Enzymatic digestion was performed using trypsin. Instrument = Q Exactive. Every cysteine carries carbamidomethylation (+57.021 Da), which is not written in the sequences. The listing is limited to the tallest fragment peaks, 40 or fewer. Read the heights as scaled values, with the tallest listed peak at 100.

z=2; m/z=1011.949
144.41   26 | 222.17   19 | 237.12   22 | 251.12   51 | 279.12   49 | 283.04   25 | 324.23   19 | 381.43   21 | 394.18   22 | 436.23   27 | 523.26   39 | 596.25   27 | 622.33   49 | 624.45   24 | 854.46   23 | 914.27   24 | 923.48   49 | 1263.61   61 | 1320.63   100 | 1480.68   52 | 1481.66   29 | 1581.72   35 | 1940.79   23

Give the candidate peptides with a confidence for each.
MFYTCGPNEAMVVSGFGR
Confidence: near certain, 99%

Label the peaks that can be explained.
251.12: a2
279.12: b2
436.23: y4
523.26: y5
622.33: y6
923.48: y9
1263.61: y12
1320.63: y13
1480.68: y14
1581.72: y15

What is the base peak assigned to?
The annotation at m/z 1320.63 is y13, which stands for the last 13 residues (GPNEAMVVSGFGR), charge 1+.

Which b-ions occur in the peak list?
b2.

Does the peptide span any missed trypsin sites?
Missed sites: 0.

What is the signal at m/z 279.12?
The ion b2 gives the peak at m/z 279.12; it corresponds to the first 2 residues (MF), charge 1+.